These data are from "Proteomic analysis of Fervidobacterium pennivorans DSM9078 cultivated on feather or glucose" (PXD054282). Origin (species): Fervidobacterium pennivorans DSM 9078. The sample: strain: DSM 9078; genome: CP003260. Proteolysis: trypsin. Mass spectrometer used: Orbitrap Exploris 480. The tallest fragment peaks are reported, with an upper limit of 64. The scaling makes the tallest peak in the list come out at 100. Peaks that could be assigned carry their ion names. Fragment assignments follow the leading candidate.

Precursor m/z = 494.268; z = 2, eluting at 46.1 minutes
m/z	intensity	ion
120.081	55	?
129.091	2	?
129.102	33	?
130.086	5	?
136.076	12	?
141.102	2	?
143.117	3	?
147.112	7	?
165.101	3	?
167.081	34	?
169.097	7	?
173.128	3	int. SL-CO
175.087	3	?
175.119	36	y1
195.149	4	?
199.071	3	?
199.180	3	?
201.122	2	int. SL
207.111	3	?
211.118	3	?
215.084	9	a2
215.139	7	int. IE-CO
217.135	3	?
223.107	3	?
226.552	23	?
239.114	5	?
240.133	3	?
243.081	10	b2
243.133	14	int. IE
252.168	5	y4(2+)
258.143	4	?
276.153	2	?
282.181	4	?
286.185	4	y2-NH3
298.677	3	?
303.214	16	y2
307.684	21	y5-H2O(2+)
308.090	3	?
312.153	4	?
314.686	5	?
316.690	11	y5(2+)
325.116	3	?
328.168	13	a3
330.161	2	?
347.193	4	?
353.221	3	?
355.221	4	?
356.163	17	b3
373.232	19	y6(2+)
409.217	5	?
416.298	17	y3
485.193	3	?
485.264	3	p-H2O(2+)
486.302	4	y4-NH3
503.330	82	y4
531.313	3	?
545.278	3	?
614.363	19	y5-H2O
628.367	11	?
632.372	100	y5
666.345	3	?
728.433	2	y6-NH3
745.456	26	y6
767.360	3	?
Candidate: [-17.0265]-QMIESLKR
How sure: 99%
Matched intensity: 60%
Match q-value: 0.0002
Protein match: Protein translocase subunit yajC (Ferpe_1761, H9UE71)
Position in protein: 58-65
Organism: Fervidobacterium pennivorans
Neutral mass: 986.521 Da
Residues the ladder does not order: Q1-M2